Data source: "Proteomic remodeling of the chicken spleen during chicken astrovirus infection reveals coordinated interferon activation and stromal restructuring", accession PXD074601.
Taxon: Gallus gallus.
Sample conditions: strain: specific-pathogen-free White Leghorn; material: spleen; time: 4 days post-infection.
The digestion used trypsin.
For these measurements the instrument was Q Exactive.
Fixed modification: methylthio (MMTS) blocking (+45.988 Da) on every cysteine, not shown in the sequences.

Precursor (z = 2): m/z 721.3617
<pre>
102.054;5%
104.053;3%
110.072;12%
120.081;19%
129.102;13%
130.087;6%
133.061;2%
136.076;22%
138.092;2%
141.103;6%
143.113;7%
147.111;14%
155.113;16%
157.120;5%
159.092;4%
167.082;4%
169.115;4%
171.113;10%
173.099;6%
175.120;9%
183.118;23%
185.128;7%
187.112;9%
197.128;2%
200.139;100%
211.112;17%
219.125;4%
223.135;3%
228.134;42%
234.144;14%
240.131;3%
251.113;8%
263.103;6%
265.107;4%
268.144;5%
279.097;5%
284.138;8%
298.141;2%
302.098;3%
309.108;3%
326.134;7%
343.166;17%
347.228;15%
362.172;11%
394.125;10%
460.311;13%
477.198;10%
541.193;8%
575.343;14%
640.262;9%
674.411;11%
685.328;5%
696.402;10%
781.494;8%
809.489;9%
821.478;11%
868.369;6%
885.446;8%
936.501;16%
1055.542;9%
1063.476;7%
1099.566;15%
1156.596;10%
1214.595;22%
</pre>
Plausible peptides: {"NLDYDFVDILSK": 0.99}
Formula: C66H100N14O22
Precursor mass error: -3.3 ppm
Bonds covered: 10 of 11
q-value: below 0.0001
Protein match: N-acylethanolamine-hydrolyzing acid amidase (NAAA, F1NCS3)
Location: 141-152
Taxon: Gallus gallus
Residues the ladder does not order: N1-L2
Fragment assignments:
120.08: immonium F
129.10: y1-H2O
130.09: y1-NH3
136.08: immonium Y
147.11: y1
200.14: a2
228.13: b2
234.14: y2
263.10: int. DF
279.10: int. DY
326.13: b3-NH3
343.17: b3
347.23: y3
362.17: int. DFV
394.13: int. DYD
460.31: y4
477.20: int. DFVD
541.19: int. DYDF
575.34: y5
674.41: y6
821.48: y7
936.50: y8
1099.57: y9
1214.60: y10